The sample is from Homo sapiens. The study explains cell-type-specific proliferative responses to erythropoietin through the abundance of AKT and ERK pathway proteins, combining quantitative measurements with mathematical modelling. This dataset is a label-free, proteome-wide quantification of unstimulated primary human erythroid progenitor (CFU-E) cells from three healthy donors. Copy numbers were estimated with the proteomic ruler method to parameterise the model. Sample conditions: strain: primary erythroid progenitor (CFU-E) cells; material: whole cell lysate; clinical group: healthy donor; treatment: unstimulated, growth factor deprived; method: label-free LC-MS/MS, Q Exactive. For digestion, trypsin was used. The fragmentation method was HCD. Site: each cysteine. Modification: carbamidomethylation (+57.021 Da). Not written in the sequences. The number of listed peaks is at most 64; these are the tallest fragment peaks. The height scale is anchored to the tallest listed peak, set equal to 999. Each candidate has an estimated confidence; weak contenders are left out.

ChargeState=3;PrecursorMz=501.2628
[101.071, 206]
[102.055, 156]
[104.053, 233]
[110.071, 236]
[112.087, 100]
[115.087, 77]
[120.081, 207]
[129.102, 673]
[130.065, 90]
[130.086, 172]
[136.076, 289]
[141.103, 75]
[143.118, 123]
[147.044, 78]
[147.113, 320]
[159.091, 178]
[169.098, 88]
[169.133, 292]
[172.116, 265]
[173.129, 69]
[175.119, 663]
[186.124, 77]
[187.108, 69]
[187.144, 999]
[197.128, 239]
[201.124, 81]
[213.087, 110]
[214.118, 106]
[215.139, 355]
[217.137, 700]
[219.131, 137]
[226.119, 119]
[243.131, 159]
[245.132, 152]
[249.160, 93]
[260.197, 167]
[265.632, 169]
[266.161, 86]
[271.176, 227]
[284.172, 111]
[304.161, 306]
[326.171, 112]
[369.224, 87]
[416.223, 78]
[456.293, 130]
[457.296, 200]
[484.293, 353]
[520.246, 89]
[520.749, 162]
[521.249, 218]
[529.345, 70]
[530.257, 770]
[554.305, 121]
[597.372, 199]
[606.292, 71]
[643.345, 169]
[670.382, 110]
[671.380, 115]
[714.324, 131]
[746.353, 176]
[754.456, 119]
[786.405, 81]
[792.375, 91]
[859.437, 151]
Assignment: TLNKCEILPEER
Conf.: 0.99
Elemental formula: C63H108N18O22S
Calculated monoisotopic mass: 1500.7606 Da
Error: +4.0 ppm
Matched intensity: 33%
Bonds covered: 6 of 11
Protein: Tubulin-specific chaperone E (TBCE, Q15813)
Residues: 367-378
Species: Homo sapiens
Order taken from the database: T1-L2, N3-E6, P9-E10
Fragment annotation: 102.055: imm E | 112.087: imm R-NH3 | 175.119: y1+ | 187.144: a2+ | 197.128: b2-H2O+ | 215.139: b2+ | 265.632: y4++ | 304.161: y2+ | 530.257: y4+ | 643.345: y5+ | 746.353: b6+ | 859.437: b7+